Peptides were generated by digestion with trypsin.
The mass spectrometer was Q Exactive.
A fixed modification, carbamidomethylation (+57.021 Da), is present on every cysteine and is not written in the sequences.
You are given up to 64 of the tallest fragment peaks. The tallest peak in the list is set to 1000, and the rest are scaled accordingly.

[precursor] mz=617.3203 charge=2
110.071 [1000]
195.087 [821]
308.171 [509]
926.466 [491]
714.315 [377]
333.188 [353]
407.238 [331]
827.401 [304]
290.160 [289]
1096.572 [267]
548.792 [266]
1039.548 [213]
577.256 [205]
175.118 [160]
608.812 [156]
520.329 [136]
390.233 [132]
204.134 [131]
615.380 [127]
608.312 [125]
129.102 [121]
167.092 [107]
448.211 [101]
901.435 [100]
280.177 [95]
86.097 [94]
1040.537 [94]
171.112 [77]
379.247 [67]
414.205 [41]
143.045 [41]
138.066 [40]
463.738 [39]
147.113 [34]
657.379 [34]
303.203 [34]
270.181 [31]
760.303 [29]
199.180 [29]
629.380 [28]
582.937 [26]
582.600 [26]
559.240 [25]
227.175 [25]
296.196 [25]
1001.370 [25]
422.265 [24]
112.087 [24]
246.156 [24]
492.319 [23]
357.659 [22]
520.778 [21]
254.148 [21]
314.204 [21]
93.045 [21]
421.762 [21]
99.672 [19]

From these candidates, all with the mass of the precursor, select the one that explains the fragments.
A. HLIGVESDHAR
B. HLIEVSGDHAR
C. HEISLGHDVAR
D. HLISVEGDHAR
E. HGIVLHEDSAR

Best fit: E

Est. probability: 0.99
Identified fragments: y1 (175.118); y2 (246.156); y3 (333.188); y4 (448.211); y5 (577.256); y6 (714.315); y6(2+) (357.659); y7 (827.401); y7(2+) (414.205); y8 (926.466); y8(2+) (463.738); y9 (1039.548); y10 (1096.572); y10(2+) (548.792); b2 (195.087); b3 (308.171); b4 (407.238); b5 (520.329); b6 (657.379); b8 (901.435); y5-18 (559.240); b3-18 (290.160); a2 (167.092); a3 (280.177); a4 (379.247); p-18(2+) (608.312); p-17(2+) (608.812); internal GI (171.112); internal GIV (270.181); immonium L/I (86.097); immonium H (110.071); immonium R-17 (112.087)